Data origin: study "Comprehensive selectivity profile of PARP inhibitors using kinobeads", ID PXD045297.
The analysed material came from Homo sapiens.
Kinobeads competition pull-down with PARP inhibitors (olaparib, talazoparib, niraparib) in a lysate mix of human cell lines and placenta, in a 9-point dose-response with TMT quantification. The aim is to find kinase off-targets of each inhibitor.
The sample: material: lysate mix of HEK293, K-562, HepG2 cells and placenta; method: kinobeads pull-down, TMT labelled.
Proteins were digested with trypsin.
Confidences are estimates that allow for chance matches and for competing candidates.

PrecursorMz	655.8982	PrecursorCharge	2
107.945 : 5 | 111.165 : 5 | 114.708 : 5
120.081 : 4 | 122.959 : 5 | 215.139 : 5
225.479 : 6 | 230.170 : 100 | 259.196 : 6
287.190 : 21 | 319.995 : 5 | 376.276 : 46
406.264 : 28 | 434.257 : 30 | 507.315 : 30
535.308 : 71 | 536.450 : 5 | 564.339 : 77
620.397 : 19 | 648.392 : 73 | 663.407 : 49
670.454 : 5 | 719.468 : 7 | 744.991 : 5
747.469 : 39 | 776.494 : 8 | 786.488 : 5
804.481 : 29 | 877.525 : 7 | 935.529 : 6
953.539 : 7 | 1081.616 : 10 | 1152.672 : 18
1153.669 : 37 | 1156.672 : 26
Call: [TMT6plex]-GFTLVGMK[TMT6plex] (prob. 99%)
Modifications: a TMT 6/10/11-plex tag on the N-terminus and a TMT 6/10/11-plex tag on K8
Matched intensity: 82%
Backbone bonds with an ion: 7 of 7
Species: Homo sapiens
Assigned peaks: imm. F 120.081; int TL 215.139; intact tag 230.170; a1 259.196; b1 287.190; y1 376.276; a2 406.264; b2 434.257; y2 507.315; b3 535.308; y3 564.339; a4 620.397; b4 648.392; y4 663.407; a5 719.468; b5 747.469; y5 776.494; b6 804.481; y6 877.525; b7 935.529